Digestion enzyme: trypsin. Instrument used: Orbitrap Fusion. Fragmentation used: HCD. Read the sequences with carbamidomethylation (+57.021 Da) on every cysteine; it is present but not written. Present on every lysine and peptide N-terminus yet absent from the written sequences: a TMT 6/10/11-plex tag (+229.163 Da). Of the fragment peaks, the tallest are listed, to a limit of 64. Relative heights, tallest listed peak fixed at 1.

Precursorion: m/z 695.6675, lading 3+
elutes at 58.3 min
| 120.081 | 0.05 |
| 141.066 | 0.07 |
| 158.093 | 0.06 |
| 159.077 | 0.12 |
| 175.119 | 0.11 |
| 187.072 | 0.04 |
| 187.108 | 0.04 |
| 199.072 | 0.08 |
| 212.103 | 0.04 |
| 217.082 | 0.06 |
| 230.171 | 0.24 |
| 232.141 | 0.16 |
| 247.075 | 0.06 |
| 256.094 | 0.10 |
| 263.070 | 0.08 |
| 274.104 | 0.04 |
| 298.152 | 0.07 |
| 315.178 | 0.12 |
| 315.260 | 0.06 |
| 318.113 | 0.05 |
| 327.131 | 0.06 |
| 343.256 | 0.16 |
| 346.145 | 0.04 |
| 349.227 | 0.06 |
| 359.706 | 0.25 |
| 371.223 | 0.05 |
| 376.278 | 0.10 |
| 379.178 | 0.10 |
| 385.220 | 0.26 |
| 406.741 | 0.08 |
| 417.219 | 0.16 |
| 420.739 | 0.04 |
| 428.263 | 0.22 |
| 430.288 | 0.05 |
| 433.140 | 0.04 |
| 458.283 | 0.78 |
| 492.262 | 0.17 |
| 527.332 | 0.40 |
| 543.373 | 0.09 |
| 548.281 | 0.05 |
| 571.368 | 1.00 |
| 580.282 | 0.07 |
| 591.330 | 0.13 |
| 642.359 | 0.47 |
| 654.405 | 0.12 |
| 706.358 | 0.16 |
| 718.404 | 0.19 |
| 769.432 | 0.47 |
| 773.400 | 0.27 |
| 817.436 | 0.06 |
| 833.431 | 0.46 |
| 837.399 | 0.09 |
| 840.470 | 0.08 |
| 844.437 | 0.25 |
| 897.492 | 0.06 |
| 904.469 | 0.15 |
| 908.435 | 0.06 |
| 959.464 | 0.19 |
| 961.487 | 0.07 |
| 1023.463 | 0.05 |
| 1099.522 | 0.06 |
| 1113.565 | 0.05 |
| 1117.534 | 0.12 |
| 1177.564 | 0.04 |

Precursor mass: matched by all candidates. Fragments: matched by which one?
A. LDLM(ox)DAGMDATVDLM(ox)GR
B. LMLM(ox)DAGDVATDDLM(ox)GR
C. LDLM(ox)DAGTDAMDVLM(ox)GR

C, i.e. LDLM(ox)DAGTDAMDVLM(ox)GR.

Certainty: firm
Matched peaks: 571.368 = b3, 458.283 = b2, 769.432 = b5-CH4SO, 642.359 = y6-CH4SO, 833.431 = b5, 527.332 = y5-CH4SO, 773.400 = y7-CH4SO, 844.437 = y8-CH4SO, 230.171 = intact tag, 428.263 = y4-CH4SO, 959.464 = y9-CH4SO, 718.404 = b4, 492.262 = y4, 706.358 = y6, 417.219 = internal-VLM(ox)G, 343.256 = b1, 232.141 = y2, 904.469 = b6, 591.330 = y5, 159.077 = internal-GT, 654.405 = b4-CH4SO, 1117.534 = y11-CH4SO, 315.178 = y3-CH4SO, 175.119 = y1, 256.094 = internal-GTD-H2O, 379.178 = y3, 543.373 = a3, 837.399 = y7, 840.470 = b6-CH4SO, 263.070 = internal-M(ox)D, 199.072 = internal-TD-H2O, 141.066 = internal-GT-H2O, 961.487 = b7, 217.082 = internal-TD, 247.075 = internal-MD, 158.093 = y1-NH3, 315.260 = a1, 908.435 = y8, 897.492 = b7-CH4SO, 1113.565 = b9-CH4SO, 430.288 = a2, 318.113 = internal-DAM, 1023.463 = y9, 1177.564 = b9, 346.145 = internal-MDV, 433.140 = internal-DAMD, 187.072 = internal-DA, 274.104 = internal-GTD